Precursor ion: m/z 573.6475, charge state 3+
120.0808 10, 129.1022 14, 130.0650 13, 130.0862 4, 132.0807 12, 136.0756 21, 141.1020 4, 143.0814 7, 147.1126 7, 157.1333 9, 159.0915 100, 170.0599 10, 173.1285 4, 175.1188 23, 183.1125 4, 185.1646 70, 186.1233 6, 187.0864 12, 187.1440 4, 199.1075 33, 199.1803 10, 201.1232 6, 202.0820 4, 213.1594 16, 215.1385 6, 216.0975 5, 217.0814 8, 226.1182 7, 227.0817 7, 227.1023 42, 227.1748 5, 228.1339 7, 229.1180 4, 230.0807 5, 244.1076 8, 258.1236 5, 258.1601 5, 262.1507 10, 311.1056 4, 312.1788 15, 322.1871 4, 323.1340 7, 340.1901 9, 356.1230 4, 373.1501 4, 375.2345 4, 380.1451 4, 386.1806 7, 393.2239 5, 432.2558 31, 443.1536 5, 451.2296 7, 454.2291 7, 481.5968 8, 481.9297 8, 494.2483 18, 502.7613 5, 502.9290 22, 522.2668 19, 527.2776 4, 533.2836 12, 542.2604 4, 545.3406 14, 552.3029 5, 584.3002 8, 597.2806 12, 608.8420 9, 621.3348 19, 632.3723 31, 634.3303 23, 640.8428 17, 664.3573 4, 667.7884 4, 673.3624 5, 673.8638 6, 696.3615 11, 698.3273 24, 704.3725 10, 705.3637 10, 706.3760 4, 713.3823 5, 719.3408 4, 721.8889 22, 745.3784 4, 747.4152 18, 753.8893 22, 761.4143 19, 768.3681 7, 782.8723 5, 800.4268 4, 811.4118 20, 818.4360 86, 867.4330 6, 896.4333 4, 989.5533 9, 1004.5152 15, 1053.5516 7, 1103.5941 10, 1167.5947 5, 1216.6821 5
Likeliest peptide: VIPELNGK(+57.02)LTGM(+15.99)AFR (75%)
Peak assignments:
* 185.1646 = a2
* 698.3273 = y6
* 634.3303 = y6-CH4SO
* 175.1188 = y1
* 721.8889 = y13-CH4SO++
* 502.9290 = y13+++
* 753.8893 = y13++
* 811.4118 = y7
* 747.4152 = y7-CH4SO
* 640.8428 = y11++
* 213.1594 = b2
* 533.2836 = y5-CH4SO
* 597.2806 = y5
* 696.3615 = y12-H2O++
* 705.3637 = y12++
* 120.0808 = imm(F)
* 1103.5941 = y10-CH4SO
* 989.5533 = y9-CH4SO
* 608.8420 = y11-CH4SO++
* 584.3002 = y10++
* 454.2291 = internal-PELN
* 1053.5516 = y9
* 673.8638 = y12-CH4SO++ 13C
* 393.2239 = y3
* 1167.5947 = y10
* 673.3624 = y12-CH4SO++
* 1216.6821 = y11-CH4SO
* 552.3029 = y10-CH4SO++
* 527.2776 = y9++
* 745.3784 = y13-NH3++
* 322.1871 = y2
* 706.3760 = b7-NH3

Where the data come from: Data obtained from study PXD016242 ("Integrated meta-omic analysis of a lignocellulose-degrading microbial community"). Sample conditions: organism: SEM1b microbial consortium (Ruminiclostridium thermocellum, Coprothermobacter proteolyticus, Methanothermobacter thermautotrophicus and others); material: cells from culture; medium: spruce cellulose medium; time: 13 h. Digestion of the proteins employed trypsin. MS instrument: Q Exactive | fragmentation: HCD.